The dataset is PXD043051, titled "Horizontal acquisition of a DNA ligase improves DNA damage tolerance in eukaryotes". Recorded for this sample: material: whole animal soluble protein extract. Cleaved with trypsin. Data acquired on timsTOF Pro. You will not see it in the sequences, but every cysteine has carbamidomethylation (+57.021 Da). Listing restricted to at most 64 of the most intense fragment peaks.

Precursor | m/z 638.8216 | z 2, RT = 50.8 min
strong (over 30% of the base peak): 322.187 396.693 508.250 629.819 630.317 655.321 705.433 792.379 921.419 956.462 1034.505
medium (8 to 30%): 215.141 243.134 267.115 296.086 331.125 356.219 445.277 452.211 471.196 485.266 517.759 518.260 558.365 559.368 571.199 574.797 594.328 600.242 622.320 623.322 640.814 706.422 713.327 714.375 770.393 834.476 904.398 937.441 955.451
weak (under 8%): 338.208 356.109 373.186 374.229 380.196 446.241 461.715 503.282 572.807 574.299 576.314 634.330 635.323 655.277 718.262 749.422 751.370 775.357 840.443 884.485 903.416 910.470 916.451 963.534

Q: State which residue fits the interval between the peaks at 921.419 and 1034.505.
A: A residue mass of 113.084, that of leucine or isoleucine (L/I), matches the observed gap of 113.086.

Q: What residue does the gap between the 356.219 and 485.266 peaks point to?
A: The step is 129.047; glutamate (E) has residue mass 129.043 and matches it.

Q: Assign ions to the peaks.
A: y2 at 322.187; y4 at 508.250; y5 at 655.321; y6 at 792.379; y6 2+ at 396.693; y7 at 921.419; y8 at 1034.505; y8 2+ at 517.759; y9 2+ at 574.299; b2 at 243.134; b3 at 356.219; b4 at 485.266; b5 at 622.320; b8 at 955.451; y6-NH3 at 775.357; y7-H2O at 903.416; y7-NH3 at 904.398; y7-H2O 2+ at 452.211; b3-H2O at 338.208; b8-H2O at 937.441; a2 at 215.141; a5 at 594.328; precursor-H2O 2+ at 629.819; internal-IEH at 380.196; internal-HFAD at 471.196; y8 2+ 13C at 518.260; precursor-H2O 2+ 13C at 630.317

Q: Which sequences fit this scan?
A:
1. EIIEHFADFR	99%

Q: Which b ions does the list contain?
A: b2, b3, b4, b5 and b8.

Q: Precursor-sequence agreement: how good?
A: Computed m/z 638.8197, giving +3.0 ppm error.

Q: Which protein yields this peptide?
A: Eukaryotic translation initiation factor 3 subunit L (EDS130_LOCUS2582, A0A813PKG2, Adineta ricciae), residues 41 to 50 (shared; other genes: 1).

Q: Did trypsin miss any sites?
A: No.